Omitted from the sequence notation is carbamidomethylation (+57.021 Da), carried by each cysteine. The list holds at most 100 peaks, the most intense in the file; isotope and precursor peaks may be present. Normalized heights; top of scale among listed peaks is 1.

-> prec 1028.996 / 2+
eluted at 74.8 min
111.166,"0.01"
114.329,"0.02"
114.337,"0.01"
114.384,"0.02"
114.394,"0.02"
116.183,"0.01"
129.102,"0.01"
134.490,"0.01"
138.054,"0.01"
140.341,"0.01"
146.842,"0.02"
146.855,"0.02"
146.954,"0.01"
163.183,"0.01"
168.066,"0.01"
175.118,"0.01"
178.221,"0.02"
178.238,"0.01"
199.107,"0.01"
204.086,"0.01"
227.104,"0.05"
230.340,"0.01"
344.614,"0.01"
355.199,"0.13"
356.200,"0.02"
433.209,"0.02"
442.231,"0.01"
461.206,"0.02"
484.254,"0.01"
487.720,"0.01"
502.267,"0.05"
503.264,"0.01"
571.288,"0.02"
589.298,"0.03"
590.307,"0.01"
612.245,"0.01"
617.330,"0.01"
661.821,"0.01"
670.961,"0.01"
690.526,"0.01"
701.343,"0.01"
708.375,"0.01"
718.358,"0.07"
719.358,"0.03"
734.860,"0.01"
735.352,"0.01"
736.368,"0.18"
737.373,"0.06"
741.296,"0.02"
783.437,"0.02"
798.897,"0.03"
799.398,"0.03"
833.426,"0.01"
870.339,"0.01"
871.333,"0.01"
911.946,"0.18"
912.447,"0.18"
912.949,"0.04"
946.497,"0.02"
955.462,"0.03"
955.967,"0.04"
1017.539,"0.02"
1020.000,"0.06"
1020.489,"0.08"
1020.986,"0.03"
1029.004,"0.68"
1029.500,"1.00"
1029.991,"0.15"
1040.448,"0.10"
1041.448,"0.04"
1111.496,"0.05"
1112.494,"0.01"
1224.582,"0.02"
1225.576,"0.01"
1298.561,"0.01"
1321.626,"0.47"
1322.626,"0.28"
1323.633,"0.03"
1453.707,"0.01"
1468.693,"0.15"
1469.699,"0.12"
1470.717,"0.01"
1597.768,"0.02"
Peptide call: FSPEKFPLAGLEENYCR (99%)
Modified residues: only the fixed ones
Molecular formula: C93H137N23O28S
Monoisotopic mass: 2055.9724 Da
Matched intensity: 56%
Bond coverage: 12 of 16
Order not fixed by the main ion series: P3-E4, G10-L11, N14-C16
Fragment matches:
  1321.626 y11
  1322.626 y11 M+1
  912.447 y15^2 M+1
  736.368 b6
  911.946 y15^2
  1468.693 y12
  355.199 PEK internal
  1469.699 y12 M+1
  1040.448 y8
  1020.489 precursor-NH3^2
  718.358 b6-H2O
  1020.000 precursor-H2O^2
  737.373 b6 M+1
  227.104 PE internal
  1111.496 y9
  502.267 PEKF internal
  1041.448 y8 M+1
  912.949 y15^2 M+2
  955.967 y16^2 M+1
  798.897 y13^2
  589.298 b5
  1020.986 precursor-NH3^2 M+1
  799.398 y13^2 M+1
  719.358 b6-H2O M+1
  1323.633 y11 M+2
  955.462 y16^2
  1017.539 b9
  571.288 b5-H2O
  461.206 b4
  1224.582 y10
  741.296 y5
  356.200 PEK internal M+1
  433.209 a4
  946.497 b8
  870.339 y6
  708.375 a6
  1112.494 y9 M+1
  612.245 y4
  734.860 y12^2
  442.231 SPEK internal
  1225.576 y10 M+1
  199.107 PE-CO internal
  833.426 b7
  175.118 y1

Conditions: enzyme=trypsin. The instrument in this experiment was Orbitrap Fusion Lumos; ions were fragmented by HCD.